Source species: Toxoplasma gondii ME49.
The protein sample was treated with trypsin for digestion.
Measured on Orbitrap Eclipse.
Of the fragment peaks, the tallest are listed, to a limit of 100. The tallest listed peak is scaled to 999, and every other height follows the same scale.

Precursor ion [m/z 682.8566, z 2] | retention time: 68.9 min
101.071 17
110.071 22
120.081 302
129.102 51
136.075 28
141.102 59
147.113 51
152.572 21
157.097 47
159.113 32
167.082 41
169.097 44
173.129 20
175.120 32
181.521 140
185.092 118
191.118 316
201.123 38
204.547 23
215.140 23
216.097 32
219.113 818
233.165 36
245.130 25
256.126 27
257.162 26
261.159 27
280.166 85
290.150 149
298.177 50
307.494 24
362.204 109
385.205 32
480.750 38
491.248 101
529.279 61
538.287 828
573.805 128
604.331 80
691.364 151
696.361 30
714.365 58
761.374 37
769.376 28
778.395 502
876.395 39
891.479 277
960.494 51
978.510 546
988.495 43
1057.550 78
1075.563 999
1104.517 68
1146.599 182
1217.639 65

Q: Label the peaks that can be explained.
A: 1075.563 = y10+; 538.287 = y10++; 219.113 = b2+; 978.510 = y9+; 778.395 = y7+; 191.118 = a2+; 120.081 = imm F; 891.479 = y8+; 1146.599 = y11+; 691.364 = y6+; 290.150 = b3+; 573.805 = y11++; 185.092 = internal-PS; 362.204 = y3+; 491.248 = y4+; 280.166 = internal-PSL-H2O; 604.331 = y5+; 1057.550 = y10-H2O+; 1217.639 = y12+; 529.279 = y10-H2O++; 141.102 = internal-AP-CO; 960.494 = y9-H2O+; 129.102 = y1-H2O+; 147.113 = y1+; 298.177 = internal-PSL; 157.097 = internal-PS-CO; 169.097 = internal-AP; 167.082 = internal-PS-H2O; 201.123 = internal-SL; 480.750 = y9-H2O++; 385.205 = internal-PSLS; 216.097 = internal-SQ; 257.162 = y2-H2O+; 173.129 = internal-SL-CO; 101.071 = imm Q

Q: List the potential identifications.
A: FAAPSLSSLESQK
Assignment confidence: firm, 99%

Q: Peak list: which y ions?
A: y1, y3, y4, y5, y6, y7, y8, y9, y10, y11 and y12.

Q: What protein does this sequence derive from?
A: Transmembrane protein (TGME49_253370, S8GTD8), residues 182 to 194.